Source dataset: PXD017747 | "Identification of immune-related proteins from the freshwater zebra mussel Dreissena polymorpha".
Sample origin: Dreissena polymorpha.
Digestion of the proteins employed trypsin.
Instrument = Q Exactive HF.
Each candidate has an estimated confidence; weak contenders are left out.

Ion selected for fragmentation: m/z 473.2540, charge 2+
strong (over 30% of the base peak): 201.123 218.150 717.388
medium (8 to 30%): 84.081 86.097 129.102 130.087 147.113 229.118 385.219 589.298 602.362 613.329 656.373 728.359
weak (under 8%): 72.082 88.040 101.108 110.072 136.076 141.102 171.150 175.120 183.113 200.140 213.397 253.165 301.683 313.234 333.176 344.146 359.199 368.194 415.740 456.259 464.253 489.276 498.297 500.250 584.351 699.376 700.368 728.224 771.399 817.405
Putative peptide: DLDLRDAK
Probability correct: 99%
Elemental formula: C39H68N12O15
Calculated mass: 944.4927 Da
Precursor mass error: +0.8 ppm
Cleavages seen: 7 of 7
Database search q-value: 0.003
From protein: Reelin (DPMN_131701, A0A9D4FR46)
Protein's organism: Dreissena polymorpha
Measured neutral mass: 944.493 Da
Stretches of unproven order: none
Explained peaks:
147.11 → y1+
218.15 → y2+
333.18 → y3+
489.28 → y4+
602.36 → y5+
301.68 → y5++
717.39 → y6+
359.20 → y6++
415.74 → y7++
229.12 → b2+
344.15 → b3+
613.33 → b5+
728.36 → b6+
129.10 → y1-H2O+
130.09 → y1-NH3+
200.14 → y2-H2O+
584.35 → y5-H2O+
699.38 → y6-H2O+
700.37 → y6-NH3+
88.04 → a1+
201.12 → a2+
464.25 → precursor-H2O++
385.22 → internal-DLR
456.26 → internal-LRDA
500.25 → internal-DLRD
84.08 → imm(K-NH3)
86.10 → imm(L/I)
101.11 → imm(K)